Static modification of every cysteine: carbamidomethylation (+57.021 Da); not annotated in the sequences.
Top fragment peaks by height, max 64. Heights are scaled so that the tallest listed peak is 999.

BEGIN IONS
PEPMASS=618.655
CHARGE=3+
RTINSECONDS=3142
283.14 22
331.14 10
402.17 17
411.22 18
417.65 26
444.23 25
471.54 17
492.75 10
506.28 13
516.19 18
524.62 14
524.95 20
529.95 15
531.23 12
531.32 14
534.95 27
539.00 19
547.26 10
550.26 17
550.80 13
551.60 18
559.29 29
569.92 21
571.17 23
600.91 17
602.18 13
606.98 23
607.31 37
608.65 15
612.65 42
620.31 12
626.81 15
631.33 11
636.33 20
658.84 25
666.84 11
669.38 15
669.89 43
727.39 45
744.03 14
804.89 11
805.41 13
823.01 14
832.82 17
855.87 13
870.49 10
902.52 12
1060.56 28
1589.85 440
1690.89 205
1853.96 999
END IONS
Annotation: 669.38 y12 2+, 1589.85 y14 +HD, 1690.89 y15 +T, 402.17 b3 +YTH, 444.23 b7 2+, 492.75 b8 2+ +P, 804.89 b14 2+, 612.65 prec-H2O 3+, 1853.96 prec
Proposed peptides:
1. YTHDTIRPLSFYGGVK, fairly high
Elemental formula: C86H128N22O24; Monoisotopic mass: 1852.9472 Da; Share of listed intensity explained: 69%; Backbone bonds with an ion: 7 of 15; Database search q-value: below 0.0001; Observed mass: 1852.943 Da

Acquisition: The sample is from Flavobacterium johnsoniae. Experimental condition: medium: CYE medium. Enzyme: trypsin. Recorded on timsTOF Pro.